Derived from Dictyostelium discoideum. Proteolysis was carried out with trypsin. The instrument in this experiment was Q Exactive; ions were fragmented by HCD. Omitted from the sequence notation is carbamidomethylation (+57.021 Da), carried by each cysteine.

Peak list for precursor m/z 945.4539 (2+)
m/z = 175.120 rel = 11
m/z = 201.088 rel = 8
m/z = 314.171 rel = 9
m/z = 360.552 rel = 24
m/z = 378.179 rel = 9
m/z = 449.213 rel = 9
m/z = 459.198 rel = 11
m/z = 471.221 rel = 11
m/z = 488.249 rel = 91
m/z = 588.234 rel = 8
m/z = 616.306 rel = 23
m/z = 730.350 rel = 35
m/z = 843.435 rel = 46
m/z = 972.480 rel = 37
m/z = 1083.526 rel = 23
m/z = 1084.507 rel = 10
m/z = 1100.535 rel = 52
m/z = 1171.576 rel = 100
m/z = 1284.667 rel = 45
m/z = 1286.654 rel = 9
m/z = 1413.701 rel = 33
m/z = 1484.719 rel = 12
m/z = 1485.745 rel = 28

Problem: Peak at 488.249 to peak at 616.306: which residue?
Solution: For a gap of 128.057, the match is glutamine (Q), with residue mass 128.059.

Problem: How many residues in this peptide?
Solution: The peptide is 18 residues long.

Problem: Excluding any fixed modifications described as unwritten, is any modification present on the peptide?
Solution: Negative.

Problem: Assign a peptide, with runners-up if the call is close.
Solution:
* GSGGFAELAQEINQPSER 90%

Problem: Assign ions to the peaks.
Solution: 175.120 y1, 201.088 AE internal, 314.171 AEL internal, 459.198 b6-H2O, 471.221 y4-NH3, 488.249 y4, 616.306 y5, 730.350 y6, 843.435 y7, 972.480 y8, 1100.535 y9, 1171.576 y10, 1284.667 y11, 1413.701 y12

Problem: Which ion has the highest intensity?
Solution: The ion y10 gives the peak at m/z 1171.576; it corresponds to the last 10 residues (AQEINQPSER), charge 1+.

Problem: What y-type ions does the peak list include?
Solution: y1, y4, y5, y6, y7, y8, y9, y10, y11 and y12.

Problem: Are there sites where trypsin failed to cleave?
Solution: Missed cleavages: none.

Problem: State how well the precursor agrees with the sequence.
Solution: Referenced to the computed m/z of 945.4530, the error is +0.9 ppm.